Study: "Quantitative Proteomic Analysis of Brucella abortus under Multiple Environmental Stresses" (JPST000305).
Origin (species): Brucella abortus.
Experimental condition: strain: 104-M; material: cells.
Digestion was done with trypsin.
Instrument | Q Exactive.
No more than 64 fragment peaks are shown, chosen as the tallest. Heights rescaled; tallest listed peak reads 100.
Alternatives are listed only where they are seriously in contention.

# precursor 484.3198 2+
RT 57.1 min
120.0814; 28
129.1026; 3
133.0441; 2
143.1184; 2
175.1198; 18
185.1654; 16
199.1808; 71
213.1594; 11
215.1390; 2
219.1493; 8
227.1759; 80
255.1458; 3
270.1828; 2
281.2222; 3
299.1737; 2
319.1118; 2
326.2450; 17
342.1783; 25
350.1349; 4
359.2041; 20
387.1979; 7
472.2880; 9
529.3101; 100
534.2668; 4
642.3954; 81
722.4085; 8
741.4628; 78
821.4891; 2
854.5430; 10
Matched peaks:
175.1198: y1
185.1654: int LV-CO
199.1808: a2
213.1594: int LV
227.1759: b2
270.1828: int VLG
326.2450: b3
342.1783: y3-NH3
359.2041: y3
472.2880: y4
529.3101: y5
642.3954: y6
741.4628: y7
854.5430: y8
Proposed peptide: LLVLGLPSR [firm]
Chemical formula: C45H82N12O11 | Backbone bonds with an ion: 7 of 8 | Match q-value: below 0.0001 | From protein: Uncharacterized protein (BruAb2_0909, Q576Y8) | Protein positions: 38-46 | Measured neutral mass: 966.625 Da